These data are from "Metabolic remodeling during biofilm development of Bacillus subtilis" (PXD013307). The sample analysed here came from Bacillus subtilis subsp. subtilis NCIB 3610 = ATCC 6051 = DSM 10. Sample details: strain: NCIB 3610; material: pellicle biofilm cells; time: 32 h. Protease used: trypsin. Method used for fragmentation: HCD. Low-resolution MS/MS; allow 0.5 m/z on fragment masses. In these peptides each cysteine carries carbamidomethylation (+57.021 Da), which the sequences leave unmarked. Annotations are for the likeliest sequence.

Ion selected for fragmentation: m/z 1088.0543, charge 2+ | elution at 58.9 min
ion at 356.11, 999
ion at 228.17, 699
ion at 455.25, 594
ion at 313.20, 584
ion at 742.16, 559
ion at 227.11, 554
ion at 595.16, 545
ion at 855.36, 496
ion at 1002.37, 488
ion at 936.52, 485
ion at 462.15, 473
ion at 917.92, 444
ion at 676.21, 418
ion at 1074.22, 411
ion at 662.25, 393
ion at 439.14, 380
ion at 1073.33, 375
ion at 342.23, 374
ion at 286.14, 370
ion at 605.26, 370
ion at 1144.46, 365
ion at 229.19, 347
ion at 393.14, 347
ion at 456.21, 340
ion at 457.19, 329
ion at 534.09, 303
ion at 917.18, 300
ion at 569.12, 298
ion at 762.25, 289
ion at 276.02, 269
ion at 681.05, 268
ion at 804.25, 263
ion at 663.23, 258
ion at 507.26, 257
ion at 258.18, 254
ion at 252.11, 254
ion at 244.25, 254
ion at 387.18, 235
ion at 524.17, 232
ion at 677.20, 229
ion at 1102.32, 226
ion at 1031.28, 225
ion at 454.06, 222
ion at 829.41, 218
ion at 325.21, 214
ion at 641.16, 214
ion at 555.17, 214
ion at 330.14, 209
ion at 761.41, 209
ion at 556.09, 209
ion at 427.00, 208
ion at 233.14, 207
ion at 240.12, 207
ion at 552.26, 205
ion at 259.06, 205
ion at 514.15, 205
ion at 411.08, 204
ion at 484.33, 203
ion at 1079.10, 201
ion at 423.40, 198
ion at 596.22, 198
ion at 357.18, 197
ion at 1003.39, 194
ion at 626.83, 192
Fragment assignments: 276.02 y2; 534.09 y4; 605.26 y5; 676.21 y6; 804.25 y7; 1031.28 y18++; 228.17 b2; 342.23 b3; 569.12 b5; 258.18 y2-H2O; 387.18 y3-H2O; 325.21 b3-NH3; 439.14 b4-NH3; 552.26 b5-NH3; 1079.10 p-H2O++; 677.20 y6 M+1
Interpretation: NLNNLEFTQAILQAAEEEK
Conf.: 99%
Modifications: none
Chemical formula: C94H151N25O34
Error: +3.9 ppm
Explained intensity: 24%
Cleavage: one end was not made by the enzyme
Stretches of unproven order: N4-L5, E6-L12, E18-K19